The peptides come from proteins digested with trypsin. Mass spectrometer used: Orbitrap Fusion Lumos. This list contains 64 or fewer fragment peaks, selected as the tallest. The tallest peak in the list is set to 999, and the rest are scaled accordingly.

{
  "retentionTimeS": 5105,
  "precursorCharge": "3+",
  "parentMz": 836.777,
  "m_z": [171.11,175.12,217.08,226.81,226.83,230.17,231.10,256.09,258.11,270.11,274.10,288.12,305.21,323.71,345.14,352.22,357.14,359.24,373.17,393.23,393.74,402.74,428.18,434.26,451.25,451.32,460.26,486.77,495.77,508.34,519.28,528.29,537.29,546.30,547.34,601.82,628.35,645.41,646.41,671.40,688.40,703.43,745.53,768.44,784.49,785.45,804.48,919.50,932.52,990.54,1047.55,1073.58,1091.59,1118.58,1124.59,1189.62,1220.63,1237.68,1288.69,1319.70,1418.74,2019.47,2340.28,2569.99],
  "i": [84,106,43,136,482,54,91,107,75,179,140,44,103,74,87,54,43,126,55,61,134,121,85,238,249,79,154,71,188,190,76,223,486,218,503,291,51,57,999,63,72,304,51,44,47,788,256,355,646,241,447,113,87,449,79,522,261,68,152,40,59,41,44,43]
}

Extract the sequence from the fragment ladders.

The precursor m/z of 836.777 at charge 3+ translates to a neutral mass of 2507.309 Da.

For the y series, read from the C-terminus and start from water plus a proton (19.018):
y1 175.12: +156.10 = R
y3 359.24: +184.12 = possibly A + L/I (order not shown)
y 688.40: +329.16 = a gap, left open
y 785.45: +97.05 = P
y 932.52: +147.07 = F
y 1047.55: +115.03 = D
y 1118.58: +71.03 = A
y 1189.62: +71.04 = A
y 1288.69: +99.07 = V
Mass difference, last y ion to MH+: 1219.63 = a gap, left open

Reading the b ions from the N-terminus, with a proton (1.007) as the start:
b1 434.26: +433.25 = E with the terminal +304.21
b2 547.34: +113.08 = L/I
b3 646.41: +99.07 = V
b4 703.43: +57.02 = G
b5 804.48: +101.05 = T
b6 919.50: +115.02 = D
b7 990.54: +71.04 = A
b8 1091.59: +101.05 = T
b9 1220.63: +129.04 = E
b10 1319.70: +99.07 = V

Sequence with mass gaps: (+304.21)-ELVGTDATEVAADFP[329.16][184.12]R. L = Leu or Ile.

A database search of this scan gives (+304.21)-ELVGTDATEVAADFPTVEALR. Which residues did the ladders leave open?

329.16: TVE, 329.159 by calculation
184.12: AL, 184.121 by calculation
Calculated mass 2507.308 Da; observed 2507.309 Da.

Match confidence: firm, 99%
Assigned peaks: 171.11 int(VA) | 175.12 y1+ | 217.08 int(TD) | 231.10 int(TE) | 256.09 int(GTD-H2O) | 258.11 int(AAD) | 270.11 int(TDA-H2O) | 274.10 int(GTD) | 288.12 int(TDA) | 305.21 tag ion | 345.14 int(GTDA) | 359.24 y3+ | 373.17 int(VGTD) | 393.23 y7++ | 434.26 b1+ | 547.34 b2+ | 646.41 b3+ | 688.40 y6+ | 703.43 b4+ | 785.45 y7+ | 804.48 b5+ | 919.50 b6+ | 932.52 y8+ | 990.54 b7+ | 1047.55 y9+ | 1073.58 b8-H2O+ | 1091.59 b8+ | 1118.58 y10+ | 1189.62 y11+ | 1220.63 b9+ | 1288.69 y12+ | 1319.70 b10+